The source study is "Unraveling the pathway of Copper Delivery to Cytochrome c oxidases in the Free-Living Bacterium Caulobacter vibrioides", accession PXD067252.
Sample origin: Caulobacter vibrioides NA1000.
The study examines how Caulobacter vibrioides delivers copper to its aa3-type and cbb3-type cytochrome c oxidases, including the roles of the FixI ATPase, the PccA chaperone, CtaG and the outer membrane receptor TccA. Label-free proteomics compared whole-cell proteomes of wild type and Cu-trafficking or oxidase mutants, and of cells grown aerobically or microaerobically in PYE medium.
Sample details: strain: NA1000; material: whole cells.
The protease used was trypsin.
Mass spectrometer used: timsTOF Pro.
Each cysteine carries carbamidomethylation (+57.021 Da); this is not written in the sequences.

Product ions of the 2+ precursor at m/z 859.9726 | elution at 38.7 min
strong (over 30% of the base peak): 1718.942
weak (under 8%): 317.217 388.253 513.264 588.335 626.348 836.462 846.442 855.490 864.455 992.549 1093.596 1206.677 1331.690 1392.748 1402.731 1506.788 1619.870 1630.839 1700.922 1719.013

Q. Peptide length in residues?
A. Residue count: 17.

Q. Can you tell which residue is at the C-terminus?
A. Lysine, i.e. K.

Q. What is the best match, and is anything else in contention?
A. VLNGELTHPAVAEALGK
Match probability: 99%

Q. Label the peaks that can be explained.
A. {"y3": 317.217, "y4": 388.253, "b5": 513.264, "y6": 588.335, "b6": 626.348, "a8": 836.462, "b8-18": 846.442, "y9": 855.490, "b8": 864.455, "y10": 992.549, "y11": 1093.596, "y12": 1206.677, "b13": 1331.690, "y14": 1392.748, "b14": 1402.731, "y15": 1506.788, "y16": 1619.870, "prec": 1718.942}